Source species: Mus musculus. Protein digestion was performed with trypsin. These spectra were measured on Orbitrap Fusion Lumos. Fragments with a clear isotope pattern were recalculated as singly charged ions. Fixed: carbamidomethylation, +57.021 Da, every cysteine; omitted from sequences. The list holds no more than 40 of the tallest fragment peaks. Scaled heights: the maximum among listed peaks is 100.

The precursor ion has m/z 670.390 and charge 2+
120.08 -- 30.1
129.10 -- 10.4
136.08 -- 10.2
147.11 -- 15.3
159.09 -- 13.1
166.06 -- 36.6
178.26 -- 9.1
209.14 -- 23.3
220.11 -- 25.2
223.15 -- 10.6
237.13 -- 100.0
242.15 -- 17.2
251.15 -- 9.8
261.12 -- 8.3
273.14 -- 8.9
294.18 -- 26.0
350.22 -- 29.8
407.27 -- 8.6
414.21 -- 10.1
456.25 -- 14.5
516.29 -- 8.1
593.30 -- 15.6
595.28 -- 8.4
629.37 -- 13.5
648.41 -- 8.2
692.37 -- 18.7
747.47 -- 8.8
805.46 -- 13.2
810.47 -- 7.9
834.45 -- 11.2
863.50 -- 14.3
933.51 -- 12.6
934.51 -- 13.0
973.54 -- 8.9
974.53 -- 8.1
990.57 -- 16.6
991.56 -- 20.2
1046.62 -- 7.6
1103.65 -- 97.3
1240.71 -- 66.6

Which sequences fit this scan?
VHLQDVLQLFK, 0.99

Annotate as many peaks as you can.
y1 +K at 147.11; y2 +F at 294.18; y3 +L at 407.27; y5 +LQ at 648.41; y6 +V at 747.47; y8 +QD at 990.57; y9 +L at 1103.65; y10 +H at 1240.71; b2 +VH at 237.13; b3 +L at 350.22; b5 +QD at 593.30; b6 +V at 692.37; b7 +L at 805.46; b8 +Q at 933.51; y1-18 at 129.10; y8-17 at 973.54; a2 at 209.14; HL-28 internal at 223.15; LQ internal at 242.15; HL internal at 251.15; LQDV internal at 456.25; immonium F at 120.08; b8 isotope at 934.51; y8 isotope at 991.56